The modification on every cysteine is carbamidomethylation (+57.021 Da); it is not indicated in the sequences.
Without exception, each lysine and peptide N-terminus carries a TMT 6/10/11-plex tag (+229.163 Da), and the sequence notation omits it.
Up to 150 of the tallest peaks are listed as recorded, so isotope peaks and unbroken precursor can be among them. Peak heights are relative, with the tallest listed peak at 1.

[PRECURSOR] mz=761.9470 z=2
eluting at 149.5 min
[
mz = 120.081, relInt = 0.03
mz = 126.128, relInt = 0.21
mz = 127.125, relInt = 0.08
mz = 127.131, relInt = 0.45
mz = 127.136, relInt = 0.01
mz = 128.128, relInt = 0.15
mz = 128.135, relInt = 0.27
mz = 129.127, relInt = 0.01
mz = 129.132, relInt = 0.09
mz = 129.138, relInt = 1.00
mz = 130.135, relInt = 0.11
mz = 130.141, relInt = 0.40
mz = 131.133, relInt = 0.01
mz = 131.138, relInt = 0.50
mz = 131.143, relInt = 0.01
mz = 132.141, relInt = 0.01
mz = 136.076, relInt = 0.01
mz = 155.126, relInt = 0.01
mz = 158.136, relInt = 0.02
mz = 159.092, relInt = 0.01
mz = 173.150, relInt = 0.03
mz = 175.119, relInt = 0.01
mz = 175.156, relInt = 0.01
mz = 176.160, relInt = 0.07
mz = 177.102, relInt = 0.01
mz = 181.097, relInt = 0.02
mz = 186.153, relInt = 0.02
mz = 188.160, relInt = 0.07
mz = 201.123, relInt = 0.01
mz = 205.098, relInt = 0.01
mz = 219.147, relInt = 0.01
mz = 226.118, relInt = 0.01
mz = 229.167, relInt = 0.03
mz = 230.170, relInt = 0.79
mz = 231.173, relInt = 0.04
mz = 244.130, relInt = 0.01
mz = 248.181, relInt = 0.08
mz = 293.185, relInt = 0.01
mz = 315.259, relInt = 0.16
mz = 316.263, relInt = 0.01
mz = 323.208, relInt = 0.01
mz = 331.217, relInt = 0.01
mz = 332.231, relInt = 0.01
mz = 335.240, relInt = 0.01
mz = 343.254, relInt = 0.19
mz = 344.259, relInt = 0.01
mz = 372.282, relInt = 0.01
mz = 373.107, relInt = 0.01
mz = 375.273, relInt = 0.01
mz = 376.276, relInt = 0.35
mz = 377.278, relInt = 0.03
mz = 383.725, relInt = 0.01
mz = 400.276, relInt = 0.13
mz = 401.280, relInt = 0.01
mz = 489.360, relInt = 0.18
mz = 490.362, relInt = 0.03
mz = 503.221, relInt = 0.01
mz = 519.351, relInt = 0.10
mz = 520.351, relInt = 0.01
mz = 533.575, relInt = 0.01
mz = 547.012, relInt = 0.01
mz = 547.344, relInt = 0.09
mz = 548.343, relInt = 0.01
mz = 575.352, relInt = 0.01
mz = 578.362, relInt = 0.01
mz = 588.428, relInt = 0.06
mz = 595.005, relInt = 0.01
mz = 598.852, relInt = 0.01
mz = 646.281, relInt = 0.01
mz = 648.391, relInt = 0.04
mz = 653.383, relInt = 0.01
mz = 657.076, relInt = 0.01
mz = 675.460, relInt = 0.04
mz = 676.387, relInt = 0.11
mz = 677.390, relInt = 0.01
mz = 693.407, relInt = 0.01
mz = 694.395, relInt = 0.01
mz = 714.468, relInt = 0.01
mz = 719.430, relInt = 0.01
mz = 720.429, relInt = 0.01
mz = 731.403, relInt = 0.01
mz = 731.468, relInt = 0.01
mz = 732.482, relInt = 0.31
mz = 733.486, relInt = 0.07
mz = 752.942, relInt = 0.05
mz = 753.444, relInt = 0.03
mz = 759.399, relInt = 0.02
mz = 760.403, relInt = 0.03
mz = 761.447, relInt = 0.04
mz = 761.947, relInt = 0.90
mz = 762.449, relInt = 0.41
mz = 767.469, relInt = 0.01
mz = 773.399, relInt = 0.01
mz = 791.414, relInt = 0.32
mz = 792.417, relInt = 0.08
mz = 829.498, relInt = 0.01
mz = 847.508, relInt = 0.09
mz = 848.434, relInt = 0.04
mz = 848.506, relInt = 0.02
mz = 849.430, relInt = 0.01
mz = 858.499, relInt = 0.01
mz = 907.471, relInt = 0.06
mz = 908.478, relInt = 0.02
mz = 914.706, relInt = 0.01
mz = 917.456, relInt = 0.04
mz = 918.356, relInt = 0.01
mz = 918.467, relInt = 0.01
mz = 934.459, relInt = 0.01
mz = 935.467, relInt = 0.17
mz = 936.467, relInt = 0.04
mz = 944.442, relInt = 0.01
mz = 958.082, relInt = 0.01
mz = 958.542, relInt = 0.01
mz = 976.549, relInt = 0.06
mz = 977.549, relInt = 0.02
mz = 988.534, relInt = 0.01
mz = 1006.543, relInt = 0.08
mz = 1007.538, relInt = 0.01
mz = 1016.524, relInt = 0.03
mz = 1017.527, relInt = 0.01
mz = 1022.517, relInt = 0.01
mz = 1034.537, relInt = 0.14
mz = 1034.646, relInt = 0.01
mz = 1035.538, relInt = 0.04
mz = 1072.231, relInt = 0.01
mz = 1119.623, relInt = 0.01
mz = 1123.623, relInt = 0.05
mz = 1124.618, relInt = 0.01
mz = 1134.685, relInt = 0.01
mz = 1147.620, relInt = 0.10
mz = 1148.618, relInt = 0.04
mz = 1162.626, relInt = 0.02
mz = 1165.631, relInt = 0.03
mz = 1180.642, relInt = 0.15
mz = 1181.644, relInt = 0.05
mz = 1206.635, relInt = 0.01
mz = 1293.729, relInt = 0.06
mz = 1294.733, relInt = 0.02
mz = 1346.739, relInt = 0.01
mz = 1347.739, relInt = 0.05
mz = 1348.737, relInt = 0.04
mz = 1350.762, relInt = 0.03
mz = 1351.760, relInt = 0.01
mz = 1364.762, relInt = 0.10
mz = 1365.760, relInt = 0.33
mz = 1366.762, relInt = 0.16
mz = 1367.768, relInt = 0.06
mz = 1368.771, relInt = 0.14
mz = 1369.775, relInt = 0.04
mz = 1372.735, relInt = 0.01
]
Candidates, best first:
  LGFEDGSVLK: near certain
Modifications: only the fixed ones
Formula: C64[13C]8H117N13[15N]2O20
Share of listed intensity explained: 83%
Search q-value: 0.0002
Ion assignments: 129.138 = tag reporter, 761.947 = prec(2+), 230.170 = tag ion, 131.138 = tag reporter, 127.131 = tag reporter, 762.449 = prec(2+) iso1, 130.141 = tag reporter, 376.276 = y(1), 791.414 = b(5), 732.482 = y(5), 128.135 = tag reporter, 126.128 = tag reporter, 343.254 = b(1), 489.360 = y(2), 935.467 = b(7), 315.259 = a(1), 128.128 = tag reporter, 1180.642 = y(9), 1034.537 = b(8), 400.276 = b(2), 130.135 = tag reporter, 676.387 = b(4), 519.351 = a(3), 1147.620 = b(9), 129.132 = tag reporter, 847.508 = y(6), 547.344 = b(3), 792.417 = b(5) iso1, 127.125 = tag reporter, 1006.543 = a(8), 733.486 = y(5) iso1, 907.471 = a(7), 976.549 = y(7), 588.428 = y(3), 1181.644 = y(9) iso1, 1123.623 = y(8), 752.942 = prec-H2O(2+), 1035.538 = b(8) iso1, 648.391 = a(4), 936.467 = b(7) iso1, 675.460 = y(4), 231.173 = tag ion iso1, 917.456 = b(7)-H2O, 1148.618 = b(9) iso1, 848.434 = b(6), 1016.524 = b(8)-H2O, 120.081 = immonium F, 753.444 = prec-H2O(2+) iso1, 490.362 = y(2) iso1, 377.278 = y(1) iso1, 908.478 = a(7) iso1, 977.549 = y(7) iso1, 1162.626 = y(9)-H2O, 848.506 = y(6) iso1, 548.343 = b(3) iso1, 1007.538 = a(8) iso1, 918.467 = b(7)-H2O iso1, 829.498 = y(6)-H2O, 127.136 = tag reporter, 958.542 = y(7)-H2O, 1124.618 = y(8) iso1, 177.102 = internal-GF-CO, 677.390 = b(4) iso1, 1017.527 = b(8)-H2O iso1, 205.098 = internal-GF, 401.280 = b(2) iso1, 520.351 = a(3) iso1, 344.259 = b(1) iso1, 849.430 = b(6) iso1, 131.133 = tag reporter, 372.282 = a(2), 1119.623 = a(9), 244.130 = internal-GSV, 714.468 = y(5)-H2O, 316.263 = a(1) iso1, 131.143 = tag reporter, 132.141 = tag reporter iso1, 226.118 = internal-GSV-H2O, 773.399 = b(5)-H2O, 129.127 = tag reporter

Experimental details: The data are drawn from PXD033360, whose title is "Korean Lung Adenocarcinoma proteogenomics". Material from Homo sapiens was analysed. Sample conditions: material: lung tissue; clinical group: never-smoker lung adenocarcinoma without EGFR or ALK alteration; extract: tryptic peptides, high-pH reversed-phase fraction, global proteome; fraction: 3. The proteins underwent trypsin digestion. The mass spectrometer used was Q Exactive, with HCD as the fragmentation method.